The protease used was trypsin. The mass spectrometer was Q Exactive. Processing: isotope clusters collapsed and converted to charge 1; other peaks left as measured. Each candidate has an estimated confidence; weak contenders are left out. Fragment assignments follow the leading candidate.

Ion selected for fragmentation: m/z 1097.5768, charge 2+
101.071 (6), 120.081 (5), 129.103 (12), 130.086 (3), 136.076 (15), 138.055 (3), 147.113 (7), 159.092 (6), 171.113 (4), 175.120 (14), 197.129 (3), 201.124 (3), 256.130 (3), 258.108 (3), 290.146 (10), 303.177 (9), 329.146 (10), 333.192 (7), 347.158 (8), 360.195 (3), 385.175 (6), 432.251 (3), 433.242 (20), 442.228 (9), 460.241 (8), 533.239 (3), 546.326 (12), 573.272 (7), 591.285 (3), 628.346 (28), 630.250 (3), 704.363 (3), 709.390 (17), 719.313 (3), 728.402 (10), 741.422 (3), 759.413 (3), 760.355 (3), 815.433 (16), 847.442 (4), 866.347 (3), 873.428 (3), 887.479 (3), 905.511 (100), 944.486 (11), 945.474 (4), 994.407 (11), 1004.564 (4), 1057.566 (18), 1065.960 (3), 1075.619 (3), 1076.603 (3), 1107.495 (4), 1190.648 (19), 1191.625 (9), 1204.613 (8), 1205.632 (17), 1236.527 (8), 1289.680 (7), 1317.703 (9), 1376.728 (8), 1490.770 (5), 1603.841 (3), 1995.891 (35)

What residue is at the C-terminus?
K (lysine).

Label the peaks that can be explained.
101.071 [immonium Q], 129.103 [y1-H2O], 130.086 [y1-NH3], 136.076 [immonium Y], 147.113 [y1], 171.113 [internal AV], 197.129 [internal VP], 258.108 [b3-H2O], 329.146 [b4-H2O], 347.158 [b4], 360.195 [internal PVY], 433.242 [y4], 442.228 [b5-H2O], 460.241 [b5], 546.326 [y5], 573.272 [b6-H2O], 591.285 [b6], 704.363 [b7], 709.390 [y6], 905.511 [y8], 1075.619 [y10], 1190.648 [y11], 1376.728 [y13], 1490.770 [y14]

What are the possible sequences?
{"TSSALMLNSVDAVPVYIGTQK": "99%"}

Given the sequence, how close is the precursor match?
The calculated m/z equals 1097.5748; accordingly, the error equals +1.8 ppm.

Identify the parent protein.
LolA-like domain-containing protein (Tb09.v1.0650, Q38DP0), residues 356 to 376.